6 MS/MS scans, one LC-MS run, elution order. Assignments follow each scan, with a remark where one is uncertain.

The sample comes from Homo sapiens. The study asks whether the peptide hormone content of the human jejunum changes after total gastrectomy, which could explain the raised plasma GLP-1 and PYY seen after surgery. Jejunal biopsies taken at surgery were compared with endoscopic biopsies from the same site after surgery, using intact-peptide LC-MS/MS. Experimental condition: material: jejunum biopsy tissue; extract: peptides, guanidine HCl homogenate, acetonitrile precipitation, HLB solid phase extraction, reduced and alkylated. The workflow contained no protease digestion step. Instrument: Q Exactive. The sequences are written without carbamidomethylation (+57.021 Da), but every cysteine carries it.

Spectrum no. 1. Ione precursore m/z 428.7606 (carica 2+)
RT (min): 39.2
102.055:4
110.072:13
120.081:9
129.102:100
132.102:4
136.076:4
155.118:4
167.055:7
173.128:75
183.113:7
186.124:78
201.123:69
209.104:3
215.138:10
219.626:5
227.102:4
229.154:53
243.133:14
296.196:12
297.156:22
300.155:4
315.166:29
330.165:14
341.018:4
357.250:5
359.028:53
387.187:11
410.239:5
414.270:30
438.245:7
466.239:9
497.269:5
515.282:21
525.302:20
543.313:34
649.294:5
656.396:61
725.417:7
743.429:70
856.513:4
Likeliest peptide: no confident match

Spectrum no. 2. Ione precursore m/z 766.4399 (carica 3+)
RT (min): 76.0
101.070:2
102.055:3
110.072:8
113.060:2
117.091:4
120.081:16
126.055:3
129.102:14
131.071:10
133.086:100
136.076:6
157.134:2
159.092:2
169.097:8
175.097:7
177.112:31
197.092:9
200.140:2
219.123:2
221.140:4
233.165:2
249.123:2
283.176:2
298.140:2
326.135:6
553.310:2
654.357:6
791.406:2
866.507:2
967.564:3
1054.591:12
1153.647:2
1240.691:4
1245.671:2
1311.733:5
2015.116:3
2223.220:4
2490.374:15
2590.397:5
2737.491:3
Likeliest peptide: unassigned

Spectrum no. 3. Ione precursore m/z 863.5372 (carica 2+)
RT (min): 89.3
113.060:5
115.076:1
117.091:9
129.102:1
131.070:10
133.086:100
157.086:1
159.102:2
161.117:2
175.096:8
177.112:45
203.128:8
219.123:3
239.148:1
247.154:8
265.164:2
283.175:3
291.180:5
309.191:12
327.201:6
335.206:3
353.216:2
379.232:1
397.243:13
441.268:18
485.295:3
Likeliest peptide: no confident match

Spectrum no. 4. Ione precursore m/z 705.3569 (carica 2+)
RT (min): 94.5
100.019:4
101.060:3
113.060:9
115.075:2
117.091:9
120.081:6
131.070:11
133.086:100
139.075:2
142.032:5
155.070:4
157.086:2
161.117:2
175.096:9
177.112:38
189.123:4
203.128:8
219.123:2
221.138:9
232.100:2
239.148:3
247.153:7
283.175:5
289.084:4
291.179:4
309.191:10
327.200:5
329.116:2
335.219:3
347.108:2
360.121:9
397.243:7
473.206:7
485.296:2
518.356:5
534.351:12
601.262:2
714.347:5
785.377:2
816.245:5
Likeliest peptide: unassigned

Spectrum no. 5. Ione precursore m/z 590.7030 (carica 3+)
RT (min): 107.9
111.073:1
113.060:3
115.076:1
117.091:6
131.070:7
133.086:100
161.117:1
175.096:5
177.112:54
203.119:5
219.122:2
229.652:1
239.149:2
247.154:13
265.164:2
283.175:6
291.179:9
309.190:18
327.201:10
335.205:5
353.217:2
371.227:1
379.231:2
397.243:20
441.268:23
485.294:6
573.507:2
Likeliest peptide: not identified

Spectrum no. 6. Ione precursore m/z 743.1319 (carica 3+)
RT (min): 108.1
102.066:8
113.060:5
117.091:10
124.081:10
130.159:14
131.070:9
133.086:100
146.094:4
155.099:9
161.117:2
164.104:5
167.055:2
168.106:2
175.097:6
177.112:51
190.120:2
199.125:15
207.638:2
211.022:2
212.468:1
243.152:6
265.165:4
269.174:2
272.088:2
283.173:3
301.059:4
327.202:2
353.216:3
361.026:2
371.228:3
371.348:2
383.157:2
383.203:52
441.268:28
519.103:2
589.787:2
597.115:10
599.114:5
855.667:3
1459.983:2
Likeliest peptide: unassigned